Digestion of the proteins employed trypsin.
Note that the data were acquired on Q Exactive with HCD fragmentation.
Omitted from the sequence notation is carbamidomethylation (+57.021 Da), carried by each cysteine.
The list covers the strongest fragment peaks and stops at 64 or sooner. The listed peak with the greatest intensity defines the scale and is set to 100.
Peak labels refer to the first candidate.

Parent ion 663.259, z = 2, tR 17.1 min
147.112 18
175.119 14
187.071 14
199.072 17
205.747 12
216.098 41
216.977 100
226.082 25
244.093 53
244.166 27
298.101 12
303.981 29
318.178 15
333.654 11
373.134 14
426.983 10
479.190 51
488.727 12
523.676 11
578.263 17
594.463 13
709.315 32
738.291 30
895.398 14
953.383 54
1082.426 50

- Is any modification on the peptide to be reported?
  Yes - deamidation on N10.

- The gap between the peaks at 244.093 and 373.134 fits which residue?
  The gap amounts to 129.041; the matching residue is glutamate (E) at residue mass 129.043.

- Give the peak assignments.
  y1 = 147.112, a2 = 216.098, b2-H2O = 226.082, b2 = 244.093, b3 = 373.134, y4 = 479.190, y5 = 578.263, y6 = 738.291, y8 = 953.383, y9 = 1082.426

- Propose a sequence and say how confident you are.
  NEESQCVCGN(deam)K
How sure: high, 98%

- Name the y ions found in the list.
  y1, y4, y5, y6, y8 and y9.

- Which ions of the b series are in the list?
  b2 and b3.